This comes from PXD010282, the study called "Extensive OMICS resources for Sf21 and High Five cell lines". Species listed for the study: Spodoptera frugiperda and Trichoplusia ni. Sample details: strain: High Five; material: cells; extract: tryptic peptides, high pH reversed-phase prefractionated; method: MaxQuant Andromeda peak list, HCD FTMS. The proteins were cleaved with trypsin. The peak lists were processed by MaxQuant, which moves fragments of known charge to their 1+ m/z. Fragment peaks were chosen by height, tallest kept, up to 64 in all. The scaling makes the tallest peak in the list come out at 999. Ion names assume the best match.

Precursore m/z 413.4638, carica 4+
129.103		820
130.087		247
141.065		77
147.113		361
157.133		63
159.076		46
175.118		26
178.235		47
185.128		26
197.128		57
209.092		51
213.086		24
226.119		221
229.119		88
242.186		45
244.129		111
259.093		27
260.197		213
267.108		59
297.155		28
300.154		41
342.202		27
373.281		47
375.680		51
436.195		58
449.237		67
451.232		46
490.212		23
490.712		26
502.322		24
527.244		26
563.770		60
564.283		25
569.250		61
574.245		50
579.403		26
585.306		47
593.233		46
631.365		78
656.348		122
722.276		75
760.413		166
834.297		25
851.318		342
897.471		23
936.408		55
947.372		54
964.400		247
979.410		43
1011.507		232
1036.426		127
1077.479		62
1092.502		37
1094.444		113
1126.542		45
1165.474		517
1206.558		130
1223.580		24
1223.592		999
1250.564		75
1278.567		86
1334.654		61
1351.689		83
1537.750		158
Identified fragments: y1 +K 147.113 | y2 +L 260.197 | y3 +I 373.281 | y4 +E 502.322 | y5 +E 631.365 | y6 +E 760.413 | y7 +H 897.471 | y7^2 449.237 | y8 +N 1011.507 | y9 +D 1126.542 | y9^2 563.770 | y10 +P 1223.592 | y11 +K 1351.689 | y11^3 451.232 | y13 +AD 1537.750 | b2 +IA 185.128 | b3 +D 300.154 | b11 1278.567 | y1-H2O 129.103 | y1-NH3 130.087 | y2-H2O 242.186 | y10-NH3 1206.558 | y11-NH3 1334.654 | a2 157.133 | a11 1250.564 | PD internal 213.086 | DK internal 244.129 | EE internal 259.093 | HE internal 267.108 | PDNHE internal 593.233 | PDNHEE internal 722.276
Putative peptide: IADKPDNHEEEILK, near certain
PTMs: none
Formula: C71H115N19O26
Monoisotopic mass: 1649.8261 Da
Share of listed intensity explained: 62%
Cleavages seen: 13 of 13
Order not shown by the fragments: none